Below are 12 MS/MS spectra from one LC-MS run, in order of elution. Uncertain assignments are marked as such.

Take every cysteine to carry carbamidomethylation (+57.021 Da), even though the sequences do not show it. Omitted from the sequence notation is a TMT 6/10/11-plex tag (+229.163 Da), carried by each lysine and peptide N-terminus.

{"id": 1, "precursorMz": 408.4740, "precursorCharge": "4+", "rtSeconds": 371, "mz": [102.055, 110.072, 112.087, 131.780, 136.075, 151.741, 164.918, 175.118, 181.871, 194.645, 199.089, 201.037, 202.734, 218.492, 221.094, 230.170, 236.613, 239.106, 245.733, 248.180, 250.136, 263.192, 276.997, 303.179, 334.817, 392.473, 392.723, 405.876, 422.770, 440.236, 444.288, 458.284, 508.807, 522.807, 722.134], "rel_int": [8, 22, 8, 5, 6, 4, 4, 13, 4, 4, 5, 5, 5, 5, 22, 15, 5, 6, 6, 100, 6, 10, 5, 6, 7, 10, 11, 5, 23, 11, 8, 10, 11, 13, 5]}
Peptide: KAGEAEM(+15.99)HQR [90%]
Matched intensity: 38% | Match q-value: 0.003
Annotation:
- 175.118: y1 +R
- 303.179: y2 +Q
- 440.236: y3 +H
- 422.770: b4²⁺
- 458.284: b5²⁺ +A
- 522.807: b6²⁺ +E
- 392.473: p-CH4SO⁴⁺
- 102.055: immonium E
- 110.072: immonium H
- 112.087: immonium R-NH3
- 230.170: tag ion
- 392.723: p-CH4SO⁴⁺ 13C

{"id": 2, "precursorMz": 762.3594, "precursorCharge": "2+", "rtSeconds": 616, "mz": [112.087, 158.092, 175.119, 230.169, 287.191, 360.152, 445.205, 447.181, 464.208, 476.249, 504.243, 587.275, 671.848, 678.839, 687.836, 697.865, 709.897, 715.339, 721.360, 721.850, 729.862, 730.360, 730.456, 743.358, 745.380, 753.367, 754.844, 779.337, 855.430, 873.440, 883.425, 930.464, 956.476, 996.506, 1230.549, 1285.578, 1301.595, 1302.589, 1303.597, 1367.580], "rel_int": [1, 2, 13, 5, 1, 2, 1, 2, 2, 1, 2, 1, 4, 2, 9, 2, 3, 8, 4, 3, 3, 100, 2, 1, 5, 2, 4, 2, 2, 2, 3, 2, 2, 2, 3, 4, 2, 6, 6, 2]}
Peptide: GGCM(+15.99)QPALSSDR [90%]
Matched intensity: 71% | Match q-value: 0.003
Annotation:
- 175.119: y1 +R
- 464.208: y4 +SSD
- 745.380: y7 +PAL
- 873.440: y8 +Q
- 287.191: b1 +G
- 504.243: b3 +GC
- 779.337: b5 +M(+15.99)Q
- 158.092: y1-NH3
- 360.152: y3-NH3
- 447.181: y4-NH3
- 855.430: y8-H2O
- 956.476: y9-CH4SO
- 587.275: b4-CH4SO
- 715.339: b5-CH4SO
- 883.425: b7-CH4SO
- 996.506: b8-CH4SO
- 476.249: a3
- 730.360: p-CH4SO²⁺
- 112.087: immonium R-NH3
- 230.169: tag ion

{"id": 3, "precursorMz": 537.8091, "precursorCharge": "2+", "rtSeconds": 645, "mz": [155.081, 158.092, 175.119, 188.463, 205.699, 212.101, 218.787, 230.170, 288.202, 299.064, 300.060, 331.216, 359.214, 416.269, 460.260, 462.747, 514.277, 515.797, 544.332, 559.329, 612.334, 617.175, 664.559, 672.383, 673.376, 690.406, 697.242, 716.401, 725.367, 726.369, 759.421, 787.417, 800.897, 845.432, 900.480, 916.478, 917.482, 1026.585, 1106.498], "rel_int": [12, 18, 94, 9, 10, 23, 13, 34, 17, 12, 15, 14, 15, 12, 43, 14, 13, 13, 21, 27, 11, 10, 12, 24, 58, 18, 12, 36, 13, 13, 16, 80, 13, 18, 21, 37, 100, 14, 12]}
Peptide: ETVNNIR [80%]; or other [20%]
Annotation:
- 175.119: y1 +R
- 288.202: y2 +I
- 716.401: y6
- 359.214: b1 +E
- 460.260: b2 +T
- 559.329: b3 +V
- 673.376: b4 +N
- 787.417: b5 +N
- 158.092: y1-NH3
- 331.216: a1
- 759.421: a5
- 230.170: tag ion

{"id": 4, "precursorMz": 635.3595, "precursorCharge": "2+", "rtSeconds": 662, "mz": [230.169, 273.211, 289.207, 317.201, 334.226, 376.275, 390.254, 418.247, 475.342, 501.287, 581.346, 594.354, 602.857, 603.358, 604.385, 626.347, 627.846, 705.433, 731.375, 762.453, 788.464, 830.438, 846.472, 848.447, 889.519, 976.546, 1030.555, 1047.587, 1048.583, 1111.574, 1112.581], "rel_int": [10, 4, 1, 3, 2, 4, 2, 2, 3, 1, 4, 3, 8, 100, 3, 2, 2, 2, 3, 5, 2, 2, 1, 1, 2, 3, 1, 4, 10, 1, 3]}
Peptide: STM(+15.99)TEVK [90%]
Matched intensity: 73% | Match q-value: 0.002
Annotation:
- 376.275: y1 +K
- 475.342: y2 +V
- 604.385: y3 +E
- 705.433: y4 +T
- 317.201: b1 +S
- 418.247: b2 +T
- 788.464: y5-CH4SO
- 889.519: y6-CH4SO
- 501.287: b3-CH4SO
- 731.375: b5-CH4SO
- 830.438: b6-CH4SO
- 289.207: a1
- 390.254: a2
- 603.358: p-CH4SO²⁺
- 626.347: p-H2O²⁺
- 230.169: tag ion

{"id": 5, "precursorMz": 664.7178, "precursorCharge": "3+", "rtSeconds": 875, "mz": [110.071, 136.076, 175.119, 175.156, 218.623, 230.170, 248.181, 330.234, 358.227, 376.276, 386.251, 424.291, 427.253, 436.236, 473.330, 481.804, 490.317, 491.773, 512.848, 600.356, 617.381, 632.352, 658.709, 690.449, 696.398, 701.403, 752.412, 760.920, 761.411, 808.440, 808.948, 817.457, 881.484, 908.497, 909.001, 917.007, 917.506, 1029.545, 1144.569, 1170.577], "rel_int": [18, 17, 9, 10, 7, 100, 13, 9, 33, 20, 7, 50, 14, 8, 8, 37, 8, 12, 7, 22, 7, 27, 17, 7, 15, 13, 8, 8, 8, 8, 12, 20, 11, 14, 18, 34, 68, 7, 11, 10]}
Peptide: unassigned

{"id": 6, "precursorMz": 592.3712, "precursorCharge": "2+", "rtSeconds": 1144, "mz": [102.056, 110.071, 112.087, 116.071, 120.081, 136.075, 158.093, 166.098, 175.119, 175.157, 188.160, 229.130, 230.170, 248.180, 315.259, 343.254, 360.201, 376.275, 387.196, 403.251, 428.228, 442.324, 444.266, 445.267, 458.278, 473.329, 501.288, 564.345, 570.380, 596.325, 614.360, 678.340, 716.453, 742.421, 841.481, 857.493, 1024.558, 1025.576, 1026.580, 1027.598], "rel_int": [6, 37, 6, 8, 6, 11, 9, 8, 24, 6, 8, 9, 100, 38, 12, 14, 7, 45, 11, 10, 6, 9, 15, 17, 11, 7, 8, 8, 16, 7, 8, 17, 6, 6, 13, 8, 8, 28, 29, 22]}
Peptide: IVQPLQTR [65%]; or other [35%]
Annotation:
- 175.119: y1 +R
- 614.360: y5
- 742.421: y6 +Q
- 841.481: y7 +V
- 343.254: b1 +I
- 442.324: b2 +V
- 570.380: b3 +Q
- 158.093: y1-NH3
- 387.196: y3-NH3
- 315.259: a1
- 112.087: immonium R-NH3
- 230.170: tag ion

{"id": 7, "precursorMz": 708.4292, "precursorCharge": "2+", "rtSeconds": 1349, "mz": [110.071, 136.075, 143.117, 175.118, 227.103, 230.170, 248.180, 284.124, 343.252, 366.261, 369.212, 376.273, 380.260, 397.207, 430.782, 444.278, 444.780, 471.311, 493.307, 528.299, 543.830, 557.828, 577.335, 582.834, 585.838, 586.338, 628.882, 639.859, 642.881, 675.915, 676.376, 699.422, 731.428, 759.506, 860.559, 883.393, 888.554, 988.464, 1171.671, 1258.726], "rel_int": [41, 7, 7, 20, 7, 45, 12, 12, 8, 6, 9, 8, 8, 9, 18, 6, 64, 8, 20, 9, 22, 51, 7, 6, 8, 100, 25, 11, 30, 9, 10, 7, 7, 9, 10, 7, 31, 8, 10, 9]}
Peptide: KTAEPEGLL [85%]; or other [15%]
Matched intensity: 60% | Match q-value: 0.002
Annotation:
- 528.299: y5
- 759.506: b3 +KTA
- 888.554: b4 +E
- 444.780: b4²⁺
- 493.307: b5²⁺ +P
- 557.828: b6²⁺ +E
- 1171.671: b7 +G
- 586.338: b7²⁺
- 642.881: b8²⁺ +L
- 577.335: b7-H2O²⁺
- 860.559: a4
- 699.422: p-H2O²⁺
- 227.103: internal EP
- 284.124: internal PEG
- 397.207: internal PEGL
- 230.170: tag ion

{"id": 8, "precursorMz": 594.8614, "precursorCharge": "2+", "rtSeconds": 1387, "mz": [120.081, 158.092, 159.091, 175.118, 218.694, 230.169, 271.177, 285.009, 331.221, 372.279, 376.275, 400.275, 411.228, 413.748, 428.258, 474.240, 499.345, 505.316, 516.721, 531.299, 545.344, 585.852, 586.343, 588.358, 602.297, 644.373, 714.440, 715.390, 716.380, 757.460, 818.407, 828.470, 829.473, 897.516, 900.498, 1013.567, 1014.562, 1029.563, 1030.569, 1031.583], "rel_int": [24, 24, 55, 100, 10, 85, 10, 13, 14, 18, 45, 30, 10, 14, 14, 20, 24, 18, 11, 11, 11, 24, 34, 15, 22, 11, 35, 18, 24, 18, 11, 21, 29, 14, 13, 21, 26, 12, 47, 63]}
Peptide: TAELLSAVR [70%]; or other [30%]
Annotation:
- 175.118: y1 +R
- 545.344: y5
- 331.221: b1 +T
- 531.299: b3 +AE
- 644.373: b4 +L
- 757.460: b5 +L
- 158.092: y1-NH3
- 897.516: b7-H2O
- 585.852: p-H2O²⁺
- 586.343: p-NH3²⁺
- 230.169: tag ion

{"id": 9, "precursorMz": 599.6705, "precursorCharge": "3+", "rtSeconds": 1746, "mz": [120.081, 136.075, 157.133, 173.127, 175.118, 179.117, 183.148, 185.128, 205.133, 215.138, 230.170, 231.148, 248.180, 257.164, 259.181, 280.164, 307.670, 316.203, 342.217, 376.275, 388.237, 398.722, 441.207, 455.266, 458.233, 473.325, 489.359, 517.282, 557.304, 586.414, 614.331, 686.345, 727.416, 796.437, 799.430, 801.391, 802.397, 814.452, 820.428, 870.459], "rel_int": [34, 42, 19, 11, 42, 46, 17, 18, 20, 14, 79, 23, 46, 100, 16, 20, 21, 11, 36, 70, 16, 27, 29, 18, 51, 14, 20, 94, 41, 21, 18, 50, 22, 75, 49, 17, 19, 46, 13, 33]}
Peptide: SAEPLSIALEVPGER [99%]
Matched intensity: 50% | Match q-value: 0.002
Annotation:
- 175.118: y1 +R
- 458.233: y4 +PGE
- 557.304: y5 +V
- 686.345: y6 +E
- 799.430: y7 +L
- 870.459: y8 +A
- 388.237: b2 +SA
- 517.282: b3 +E
- 614.331: b4 +P
- 727.416: b5 +L
- 814.452: b6 +S
- 441.207: y4-NH3
- 796.437: b6-H2O
- 157.133: internal IA-CO
- 185.128: internal IA
- 230.170: tag ion

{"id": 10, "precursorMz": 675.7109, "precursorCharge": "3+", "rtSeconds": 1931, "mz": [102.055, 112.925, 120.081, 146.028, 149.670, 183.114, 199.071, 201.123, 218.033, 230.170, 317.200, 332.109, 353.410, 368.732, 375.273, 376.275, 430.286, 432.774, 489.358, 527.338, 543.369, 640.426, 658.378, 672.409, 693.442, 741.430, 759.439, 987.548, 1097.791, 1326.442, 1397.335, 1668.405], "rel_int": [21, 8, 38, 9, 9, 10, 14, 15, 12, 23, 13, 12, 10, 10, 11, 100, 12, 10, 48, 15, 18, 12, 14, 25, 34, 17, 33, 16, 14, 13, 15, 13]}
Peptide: SILESLDSEEGFIK [99%]
Matched intensity: 70% | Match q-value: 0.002
Annotation:
- 376.275: y1 +K
- 489.358: y2 +I
- 693.442: y4 +GF
- 317.200: b1 +S
- 430.286: b2 +I
- 543.369: b3 +L
- 672.409: b4 +E
- 759.439: b5 +S
- 987.548: b7 +LD
- 741.430: b5-H2O
- 183.114: internal SL-H2O
- 201.123: internal SL
- 332.109: internal DSE
- 102.055: immonium E
- 120.081: immonium F
- 230.170: tag ion

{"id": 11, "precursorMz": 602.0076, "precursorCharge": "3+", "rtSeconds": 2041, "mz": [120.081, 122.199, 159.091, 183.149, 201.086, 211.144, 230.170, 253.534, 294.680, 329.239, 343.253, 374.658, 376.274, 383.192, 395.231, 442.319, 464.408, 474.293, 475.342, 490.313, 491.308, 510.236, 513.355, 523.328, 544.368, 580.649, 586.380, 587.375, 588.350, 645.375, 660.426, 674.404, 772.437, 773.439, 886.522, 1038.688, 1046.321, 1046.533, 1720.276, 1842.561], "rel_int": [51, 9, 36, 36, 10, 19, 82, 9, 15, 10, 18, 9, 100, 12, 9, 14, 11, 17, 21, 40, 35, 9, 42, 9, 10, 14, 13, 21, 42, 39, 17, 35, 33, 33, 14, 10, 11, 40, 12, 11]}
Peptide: LMLSWADLGPDK [99%]
Matched intensity: 43% | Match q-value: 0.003
Annotation:
- 376.274: y1 +K
- 588.350: y3 +PD
- 294.680: y3²⁺
- 645.375: y4 +G
- 343.253: b1 +L
- 474.293: b2 +M
- 587.375: b3 +L
- 674.404: b4 +S
- 383.192: internal DLGP
- 159.091: immonium W
- 230.170: tag ion

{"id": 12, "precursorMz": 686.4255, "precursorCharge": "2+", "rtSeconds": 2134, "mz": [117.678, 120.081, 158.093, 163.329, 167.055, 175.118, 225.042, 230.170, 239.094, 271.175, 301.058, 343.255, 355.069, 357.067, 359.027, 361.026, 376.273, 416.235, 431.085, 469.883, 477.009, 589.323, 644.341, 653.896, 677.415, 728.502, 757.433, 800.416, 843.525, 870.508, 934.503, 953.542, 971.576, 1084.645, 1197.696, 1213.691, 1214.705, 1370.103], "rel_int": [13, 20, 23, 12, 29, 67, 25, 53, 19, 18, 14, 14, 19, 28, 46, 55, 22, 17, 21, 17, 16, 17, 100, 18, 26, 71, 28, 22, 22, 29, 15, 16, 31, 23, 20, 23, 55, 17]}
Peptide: GELDLLTLLR [98%]
Matched intensity: 49% | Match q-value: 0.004
Annotation:
- 175.118: y1 +R
- 728.502: y6
- 843.525: y7 +D
- 416.235: b2 +GE
- 644.341: b4 +LD
- 757.433: b5 +L
- 870.508: b6 +L
- 971.576: b7 +T
- 1084.645: b8 +L
- 158.093: y1-NH3
- 271.175: y2-NH3
- 953.542: b7-H2O
- 677.415: p-H2O²⁺
- 230.170: tag ion

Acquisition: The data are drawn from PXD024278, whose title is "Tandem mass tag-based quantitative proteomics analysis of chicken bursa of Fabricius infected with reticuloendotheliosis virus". The sample originates from Gallus gallus. Bursa ground in liquid nitrogen, TCA/acetone precipitation, SDS lysis, trypsin digestion, TMT labelling and pooling, high-pH reversed-phase fractionation into 6 fractions; nanoLC (EASY-nLC 1000) Q Exactive Plus DDA. Experimental condition: strain: specific-pathogen-free chicken; material: bursa of Fabricius; fraction: 8. Digest: trypsin. Run on Q Exactive Plus, fragmented with HCD.